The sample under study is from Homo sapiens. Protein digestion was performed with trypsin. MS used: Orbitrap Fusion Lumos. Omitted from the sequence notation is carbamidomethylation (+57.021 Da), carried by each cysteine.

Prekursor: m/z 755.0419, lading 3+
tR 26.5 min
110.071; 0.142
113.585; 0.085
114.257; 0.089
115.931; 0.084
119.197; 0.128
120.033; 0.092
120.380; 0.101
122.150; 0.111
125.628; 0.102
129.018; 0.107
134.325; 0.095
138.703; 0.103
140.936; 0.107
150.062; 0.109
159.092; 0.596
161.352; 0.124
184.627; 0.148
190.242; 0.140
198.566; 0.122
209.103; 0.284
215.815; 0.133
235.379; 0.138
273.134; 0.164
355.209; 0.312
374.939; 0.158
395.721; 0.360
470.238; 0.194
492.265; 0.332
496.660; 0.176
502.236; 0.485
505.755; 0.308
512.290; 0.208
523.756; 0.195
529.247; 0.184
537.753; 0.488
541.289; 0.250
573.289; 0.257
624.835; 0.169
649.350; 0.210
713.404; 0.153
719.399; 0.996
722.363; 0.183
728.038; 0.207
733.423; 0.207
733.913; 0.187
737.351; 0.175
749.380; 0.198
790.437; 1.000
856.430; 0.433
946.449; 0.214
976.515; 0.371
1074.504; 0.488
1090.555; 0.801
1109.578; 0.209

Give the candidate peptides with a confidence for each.
LNRQQTDM[Oxidation]AVNWAGGLHHAK
Certainty: near certain

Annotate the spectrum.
{"110.071": "imm. H", "159.092": "imm. W", "209.103": "internal HA", "355.209": "y3", "395.721": "y8++", "492.265": "y4", "502.236": "b8++", "512.290": "b4", "529.247": "b9-NH3++", "537.753": "b9++", "719.399": "y7", "737.351": "b12++", "749.380": "precursor-NH3+++", "790.437": "y8", "856.430": "b7", "946.449": "b17-NH3++", "976.515": "y9", "1074.504": "b9", "1090.555": "y10", "1109.578": "b10-CH4SO"}

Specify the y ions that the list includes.
y3, y4, y7, y8, y9 and y10.